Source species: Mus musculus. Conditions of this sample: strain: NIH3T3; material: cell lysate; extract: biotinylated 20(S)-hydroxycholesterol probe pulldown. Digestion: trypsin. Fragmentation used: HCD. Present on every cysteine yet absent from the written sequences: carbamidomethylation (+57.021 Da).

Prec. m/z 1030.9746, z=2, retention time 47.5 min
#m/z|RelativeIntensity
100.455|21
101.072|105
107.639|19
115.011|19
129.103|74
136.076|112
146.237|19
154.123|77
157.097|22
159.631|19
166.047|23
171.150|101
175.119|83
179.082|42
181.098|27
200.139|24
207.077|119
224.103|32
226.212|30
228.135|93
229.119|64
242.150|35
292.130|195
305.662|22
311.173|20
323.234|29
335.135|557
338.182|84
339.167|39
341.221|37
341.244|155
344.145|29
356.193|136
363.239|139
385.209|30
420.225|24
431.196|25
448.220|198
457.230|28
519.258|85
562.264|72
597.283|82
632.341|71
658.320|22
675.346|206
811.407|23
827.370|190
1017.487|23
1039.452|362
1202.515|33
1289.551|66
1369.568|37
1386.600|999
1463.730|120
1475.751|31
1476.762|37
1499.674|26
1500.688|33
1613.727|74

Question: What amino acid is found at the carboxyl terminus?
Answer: That is arginine (R).

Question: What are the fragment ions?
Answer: 101.07 imm(Q), 136.08 imm(Y), 175.12 y1, 179.08 a1, 200.14 LN-CO internal, 207.08 b1, 228.14 LN internal, 242.15 QL internal, 335.14 b2, 338.18 y2, 341.22 LNL internal, 356.19 QLN internal, 420.23 a3, 431.20 b3-NH3, 448.22 b3, 562.26 b4, 597.28 y4, 658.32 b5-NH3, 675.35 b5, 827.37 y6, 1039.45 y8, 1202.52 y9, 1289.55 y10, 1369.57 y11-NH3, 1386.60 y11, 1499.67 y12, 1500.69 y12 iso1, 1613.73 y13

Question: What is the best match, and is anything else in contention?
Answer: [+43.0058]-YQLNLPSYPDTECVYR
Confidence in the match: 0.90

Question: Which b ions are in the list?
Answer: b1, b2, b3, b4 and b5.

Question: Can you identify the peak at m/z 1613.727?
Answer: Peak at m/z 1613.727, assigned y13: the last 13 residues (NLPSYPDTECVYR), charge 1+.